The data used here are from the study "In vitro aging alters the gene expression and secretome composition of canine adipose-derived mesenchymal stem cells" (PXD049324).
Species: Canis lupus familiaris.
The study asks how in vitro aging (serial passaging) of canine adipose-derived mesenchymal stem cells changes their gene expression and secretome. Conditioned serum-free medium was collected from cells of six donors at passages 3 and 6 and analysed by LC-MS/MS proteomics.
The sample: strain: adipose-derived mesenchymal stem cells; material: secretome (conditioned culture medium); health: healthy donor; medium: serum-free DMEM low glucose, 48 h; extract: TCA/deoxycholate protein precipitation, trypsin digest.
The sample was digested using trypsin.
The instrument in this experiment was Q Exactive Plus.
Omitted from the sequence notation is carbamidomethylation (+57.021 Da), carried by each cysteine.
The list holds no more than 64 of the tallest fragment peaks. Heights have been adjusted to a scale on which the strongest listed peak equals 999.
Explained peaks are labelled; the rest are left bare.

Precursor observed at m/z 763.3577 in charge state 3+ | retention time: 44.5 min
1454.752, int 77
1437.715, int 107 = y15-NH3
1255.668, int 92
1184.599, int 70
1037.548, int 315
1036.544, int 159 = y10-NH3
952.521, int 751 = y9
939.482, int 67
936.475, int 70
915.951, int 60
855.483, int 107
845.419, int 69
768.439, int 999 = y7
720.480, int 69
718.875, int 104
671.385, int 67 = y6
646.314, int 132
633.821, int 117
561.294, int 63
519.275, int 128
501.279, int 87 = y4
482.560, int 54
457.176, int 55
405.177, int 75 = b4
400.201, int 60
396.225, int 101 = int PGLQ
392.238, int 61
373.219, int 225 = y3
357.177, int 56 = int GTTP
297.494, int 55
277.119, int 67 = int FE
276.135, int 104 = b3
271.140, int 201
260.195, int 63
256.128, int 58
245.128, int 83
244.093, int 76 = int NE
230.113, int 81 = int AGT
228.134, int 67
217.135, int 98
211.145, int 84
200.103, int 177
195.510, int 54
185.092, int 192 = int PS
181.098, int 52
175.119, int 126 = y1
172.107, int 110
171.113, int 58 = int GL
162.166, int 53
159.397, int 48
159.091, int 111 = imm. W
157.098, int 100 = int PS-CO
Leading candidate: AGFEWNEDGAGTTPSPGLQPTR
Match probability: 90%
Other contenders: -
PTMs: none
Share of listed intensity explained: 54%
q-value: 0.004
Species: Canis lupus